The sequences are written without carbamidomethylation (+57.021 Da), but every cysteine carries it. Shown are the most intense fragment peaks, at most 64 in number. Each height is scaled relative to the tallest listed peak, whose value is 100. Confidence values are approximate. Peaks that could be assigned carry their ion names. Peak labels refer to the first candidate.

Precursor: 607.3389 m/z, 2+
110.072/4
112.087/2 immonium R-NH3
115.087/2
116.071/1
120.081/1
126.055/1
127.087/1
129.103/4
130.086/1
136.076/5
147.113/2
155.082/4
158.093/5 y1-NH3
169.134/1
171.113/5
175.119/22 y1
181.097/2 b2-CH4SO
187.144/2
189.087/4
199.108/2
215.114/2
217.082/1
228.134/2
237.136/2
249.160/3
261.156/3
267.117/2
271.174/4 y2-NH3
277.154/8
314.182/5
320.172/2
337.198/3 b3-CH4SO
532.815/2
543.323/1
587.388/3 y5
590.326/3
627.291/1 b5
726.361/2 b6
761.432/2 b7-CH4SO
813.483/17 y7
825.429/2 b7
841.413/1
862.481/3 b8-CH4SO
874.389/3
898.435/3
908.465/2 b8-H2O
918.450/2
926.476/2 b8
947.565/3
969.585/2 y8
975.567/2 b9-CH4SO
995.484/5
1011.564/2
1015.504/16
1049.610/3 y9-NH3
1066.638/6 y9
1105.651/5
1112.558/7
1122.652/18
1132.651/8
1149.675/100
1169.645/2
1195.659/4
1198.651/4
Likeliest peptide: M(+15.99)PRPEVVTIR
Confidence: secure
Modified residues: oxidation on M1 | Elemental formula: C52H92N16O15S | Theoretical neutral mass: 1212.6649 Da | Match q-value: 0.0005

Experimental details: The study's record names Spodoptera frugiperda and Trichoplusia ni. Recorded for this sample: strain: Sf21; material: cells; extract: tryptic peptides, high pH reversed-phase prefractionated; method: MaxQuant Andromeda peak list, HCD FTMS. Protease: trypsin. These are deconvoluted peaks, so an ion of higher charge, the precursor included, can appear at its 1+ m/z.